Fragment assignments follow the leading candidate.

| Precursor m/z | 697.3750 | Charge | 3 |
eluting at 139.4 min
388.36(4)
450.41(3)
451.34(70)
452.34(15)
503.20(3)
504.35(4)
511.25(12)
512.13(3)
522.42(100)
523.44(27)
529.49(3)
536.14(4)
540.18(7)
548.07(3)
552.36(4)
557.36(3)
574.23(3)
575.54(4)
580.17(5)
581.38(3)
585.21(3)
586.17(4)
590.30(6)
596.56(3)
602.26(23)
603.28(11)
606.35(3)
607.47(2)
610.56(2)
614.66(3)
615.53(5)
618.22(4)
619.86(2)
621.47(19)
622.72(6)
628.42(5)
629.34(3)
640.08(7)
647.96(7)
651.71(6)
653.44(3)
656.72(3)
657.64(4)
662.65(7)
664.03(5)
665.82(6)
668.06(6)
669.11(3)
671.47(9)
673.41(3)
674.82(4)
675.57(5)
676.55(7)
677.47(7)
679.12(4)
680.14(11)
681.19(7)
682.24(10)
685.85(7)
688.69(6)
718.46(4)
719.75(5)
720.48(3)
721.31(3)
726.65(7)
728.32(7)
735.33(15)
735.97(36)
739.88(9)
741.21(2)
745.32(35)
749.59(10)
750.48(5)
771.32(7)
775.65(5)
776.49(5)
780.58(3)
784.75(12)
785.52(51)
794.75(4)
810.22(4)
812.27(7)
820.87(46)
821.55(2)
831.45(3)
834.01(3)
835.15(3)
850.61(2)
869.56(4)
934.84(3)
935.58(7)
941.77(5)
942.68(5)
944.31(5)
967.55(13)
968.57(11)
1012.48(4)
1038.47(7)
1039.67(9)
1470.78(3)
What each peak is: 522.42 y(2), 451.34 y(1), 820.87 b(16) 2+, 745.32 y(12) 2+, 523.44 y(2) isotope, 602.26 b(5), 621.47 y(3), 452.34 y(1) isotope, 735.33 b(14) 2+, 784.75 b(15) 2+, 603.28 b(5) isotope, 749.59 y(5), 682.24 b(6)-NH3, 671.47 b(12) 2+, 750.48 y(5) isotope, 504.35 y(2)-H2O, 1012.48 b(9), 503.20 b(4)
Top candidate: DLNC(cam)VPEIADTLGAVAK(tmtpro) [99%]
Modified residues: carbamidomethylation on C4 and a TMTpro tag on K17 | Chemical formula: C84[13C]7H153N21[15N]2O30S | Theoretical neutral mass: 2089.1050 Da | Error: -0.9 ppm | Share of listed intensity explained: 47% | Bonds covered: 7 of 16 | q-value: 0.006 | Organism: Homo sapiens | Neutral mass: 2089.103 Da | Order not fixed by the main ion series: D1-C4, P6-A9, D10-L12, G13-A14

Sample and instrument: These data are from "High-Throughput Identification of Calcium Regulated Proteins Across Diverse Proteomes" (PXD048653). Source species: Homo sapiens. Recorded for this sample: strain: HEK293T; material: cell lysate, soluble fraction after heating; treatment: thermal gradient 42-62 °C (PISA); fraction: 2. Digest: trypsin. These are CID spectra acquired on Orbitrap Eclipse. Fragments were measured at unit resolution, so match them within 0.5 m/z.